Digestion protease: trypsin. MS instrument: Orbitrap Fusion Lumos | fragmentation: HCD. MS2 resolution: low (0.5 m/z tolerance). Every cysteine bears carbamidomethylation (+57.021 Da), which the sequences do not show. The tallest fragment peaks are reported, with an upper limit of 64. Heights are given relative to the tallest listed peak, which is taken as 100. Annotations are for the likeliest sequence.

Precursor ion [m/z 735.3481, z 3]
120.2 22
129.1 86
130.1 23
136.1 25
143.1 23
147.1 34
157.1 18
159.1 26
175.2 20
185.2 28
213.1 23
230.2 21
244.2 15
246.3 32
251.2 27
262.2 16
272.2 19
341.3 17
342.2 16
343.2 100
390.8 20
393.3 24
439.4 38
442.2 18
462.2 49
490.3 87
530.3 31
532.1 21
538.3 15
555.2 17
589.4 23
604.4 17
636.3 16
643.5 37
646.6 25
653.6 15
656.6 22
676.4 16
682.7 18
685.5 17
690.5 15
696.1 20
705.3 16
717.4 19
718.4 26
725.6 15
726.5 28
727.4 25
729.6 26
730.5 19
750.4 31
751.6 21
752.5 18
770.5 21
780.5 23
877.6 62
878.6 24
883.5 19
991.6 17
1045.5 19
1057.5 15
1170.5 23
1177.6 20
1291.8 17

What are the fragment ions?
y1 (147.1), y2 (262.2), y4 (538.3), y5 (653.6), y6 (750.4), y10^2 (604.4), y15^2 (877.6), b2 (251.2), y1-H2O (129.1), y2-H2O (244.2), y5-NH3 (636.3), b5-H2O (530.3), b9-H2O^2 (490.3), precursor-H2O^3 (729.6), immonium Y (136.1)

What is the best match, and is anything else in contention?
LHISPSNM(ox)TNQNTPDYLDK
P(correct): 0.99

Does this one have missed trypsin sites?
No missed cleavages.

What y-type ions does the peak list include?
y1, y2, y4, y5, y6, y10 and y15.

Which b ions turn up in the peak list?
b2.

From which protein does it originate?
histone deacetylase (A0A913X9C4), residues 344 to 362 (shared; other genes: 1).